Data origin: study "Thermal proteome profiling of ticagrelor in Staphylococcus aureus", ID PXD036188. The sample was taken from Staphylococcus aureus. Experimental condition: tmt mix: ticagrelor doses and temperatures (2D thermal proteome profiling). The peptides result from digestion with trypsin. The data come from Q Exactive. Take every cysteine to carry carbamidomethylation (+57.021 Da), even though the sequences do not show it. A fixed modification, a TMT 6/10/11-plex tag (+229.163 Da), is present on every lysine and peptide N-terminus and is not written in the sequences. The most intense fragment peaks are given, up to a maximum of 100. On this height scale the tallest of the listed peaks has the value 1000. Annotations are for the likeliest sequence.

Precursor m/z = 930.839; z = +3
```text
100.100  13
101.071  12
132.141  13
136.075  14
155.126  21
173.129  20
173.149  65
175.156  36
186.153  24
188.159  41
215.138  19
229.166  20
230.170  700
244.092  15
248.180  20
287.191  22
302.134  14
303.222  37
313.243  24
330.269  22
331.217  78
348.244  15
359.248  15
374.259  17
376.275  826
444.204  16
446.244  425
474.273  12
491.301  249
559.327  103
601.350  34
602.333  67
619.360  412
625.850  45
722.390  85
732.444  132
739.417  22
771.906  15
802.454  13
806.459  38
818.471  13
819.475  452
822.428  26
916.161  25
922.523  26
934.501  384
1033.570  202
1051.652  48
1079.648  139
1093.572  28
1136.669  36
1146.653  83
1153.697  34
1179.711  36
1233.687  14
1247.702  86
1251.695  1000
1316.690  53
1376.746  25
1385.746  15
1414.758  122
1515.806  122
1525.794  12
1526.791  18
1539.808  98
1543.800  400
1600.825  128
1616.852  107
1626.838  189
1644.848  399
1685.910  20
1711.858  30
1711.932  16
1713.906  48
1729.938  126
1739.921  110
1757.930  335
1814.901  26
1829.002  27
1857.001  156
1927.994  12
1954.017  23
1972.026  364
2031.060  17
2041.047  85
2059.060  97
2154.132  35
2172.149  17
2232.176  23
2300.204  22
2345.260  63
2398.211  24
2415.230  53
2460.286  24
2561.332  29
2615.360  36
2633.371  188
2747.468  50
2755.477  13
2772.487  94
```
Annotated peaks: 376.275: y1, 491.301: y2, 619.360: y3, 732.444: y4, 819.475: y5, 934.501: y6, 1033.570: y7, 1146.653: y8, 1247.702: y9, 1376.746: y10, 1539.808: y11, 1711.858: y13, 2232.176: y15, 2345.260: y16, 2460.286: y17, 331.217: b1, 446.244: b2, 559.327: b3, 722.390: b4, 1079.648: b5, 1136.669: b6, 1251.695: b7, 1414.758: b8, 1543.800: b9, 1644.848: b10, 1757.930: b11, 1857.001: b12, 1972.026: b13, 2059.060: b14, 2172.149: b15, 2300.204: b16, 2415.230: b17, 359.248: y1-NH3, 474.273: y2-NH3, 601.350: y3-H2O, 602.333: y3-NH3, 802.454: y5-NH3, 1233.687: b7-H2O, 1525.794: b9-H2O, 1626.838: b10-H2O, 1739.921: b11-H2O, 1954.017: b13-H2O, 2041.047: b14-H2O, 2154.132: b15-H2O, 2398.211: b17-NH3, 303.222: a1, 1051.652: a5, 1515.806: a9, 1616.852: a10, 1729.938: a11, 1829.002: a12, 2031.060: a14, 215.138: internal-TL, 244.092: internal-QD, 302.134: internal-VDS, 101.071: imm Q, 136.075: imm Y, 230.170: intact tag, 1526.791: b9-H2O+i
Candidate peptides:
1. TDLYKGDYETLVDSIQDK (0.99)
Modifications: only the fixed ones | Elemental formula: C116[13C]12H203N24[15N]3O41 | Matched intensity: 86% | Bond coverage: 17 of 17